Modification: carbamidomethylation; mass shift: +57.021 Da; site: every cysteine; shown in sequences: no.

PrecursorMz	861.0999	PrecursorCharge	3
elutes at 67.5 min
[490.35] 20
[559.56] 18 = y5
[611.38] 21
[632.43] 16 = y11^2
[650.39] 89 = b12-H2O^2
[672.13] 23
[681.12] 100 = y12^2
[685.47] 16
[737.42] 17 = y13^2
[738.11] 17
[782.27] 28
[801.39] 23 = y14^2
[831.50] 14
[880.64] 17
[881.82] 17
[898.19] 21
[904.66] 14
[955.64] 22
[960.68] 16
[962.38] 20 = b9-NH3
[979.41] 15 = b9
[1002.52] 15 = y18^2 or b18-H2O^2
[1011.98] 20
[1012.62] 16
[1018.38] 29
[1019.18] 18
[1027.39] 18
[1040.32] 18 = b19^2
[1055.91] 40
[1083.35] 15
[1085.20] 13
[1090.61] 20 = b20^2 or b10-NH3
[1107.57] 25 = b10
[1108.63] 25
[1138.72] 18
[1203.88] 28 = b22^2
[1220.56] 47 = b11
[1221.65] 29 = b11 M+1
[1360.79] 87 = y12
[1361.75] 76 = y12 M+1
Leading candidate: QSM(ox)TLSSEVQIPDFDVDLGTILR at M+1 (prob. 80%); or Q(deam)SM(ox)TLSSEVQIPDFDVDLGTILR (prob. 5%)
From protein: Apolipoprotein B-100 (APOB, P04114) | Position in protein: 1056-1078 | Observed mass: 2580.278 Da (M+1 peak)

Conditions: Biological source: Homo sapiens. Peptides were generated by digestion with trypsin. Measured on LTQ Orbitrap Velos (CID). Fragment m/z values are accurate only to about 0.5.